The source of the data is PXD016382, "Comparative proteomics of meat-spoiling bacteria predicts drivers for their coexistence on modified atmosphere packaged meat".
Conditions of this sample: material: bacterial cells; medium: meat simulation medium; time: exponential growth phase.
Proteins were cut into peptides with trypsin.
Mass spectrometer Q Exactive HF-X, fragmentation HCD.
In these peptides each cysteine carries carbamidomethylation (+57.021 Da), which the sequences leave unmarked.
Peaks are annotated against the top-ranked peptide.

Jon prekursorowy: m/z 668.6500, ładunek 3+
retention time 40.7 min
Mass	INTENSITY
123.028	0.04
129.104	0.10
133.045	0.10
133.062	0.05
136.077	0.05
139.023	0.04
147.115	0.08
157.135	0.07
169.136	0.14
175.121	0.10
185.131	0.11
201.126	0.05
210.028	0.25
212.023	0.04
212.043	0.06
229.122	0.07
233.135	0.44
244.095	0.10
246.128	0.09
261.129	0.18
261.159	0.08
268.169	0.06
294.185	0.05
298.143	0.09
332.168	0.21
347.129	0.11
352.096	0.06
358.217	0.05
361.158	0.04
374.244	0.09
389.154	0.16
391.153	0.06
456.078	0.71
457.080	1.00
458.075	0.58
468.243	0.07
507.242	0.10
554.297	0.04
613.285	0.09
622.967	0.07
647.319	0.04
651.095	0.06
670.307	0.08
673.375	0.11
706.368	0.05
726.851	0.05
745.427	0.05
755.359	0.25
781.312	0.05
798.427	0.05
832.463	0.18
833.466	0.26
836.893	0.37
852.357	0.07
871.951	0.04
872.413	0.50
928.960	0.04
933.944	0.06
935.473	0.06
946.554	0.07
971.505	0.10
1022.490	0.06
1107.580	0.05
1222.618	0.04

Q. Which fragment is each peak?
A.
- 136.077: immonium Y
- 175.121: y1
- 233.135: a2
- 261.129: b2
- 268.169: b3-64
- 332.168: b3
- 507.242: y8(2+)
- 613.285: y10(2+)
- 647.319: parent-64(3+)
- 670.307: y11(2+)
- 726.851: y12(2+)
- 755.359: y13(2+)
- 836.893: y14(2+)
- 872.413: y15(2+)
- 928.960: y16(2+)

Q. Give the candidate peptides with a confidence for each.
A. M(+15.99)IAYGLNPDTTYSDRDR 0.99

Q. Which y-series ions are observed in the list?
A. y1, y8, y10, y11, y12, y13, y14, y15 and y16.

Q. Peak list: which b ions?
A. b2 and b3.

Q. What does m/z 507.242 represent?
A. m/z 507.242: y8(2+), the last 8 residues (TTYSDRDR), charge 2+.

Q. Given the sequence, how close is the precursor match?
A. The theoretical m/z is 668.6424, which gives an error of +11.3 ppm.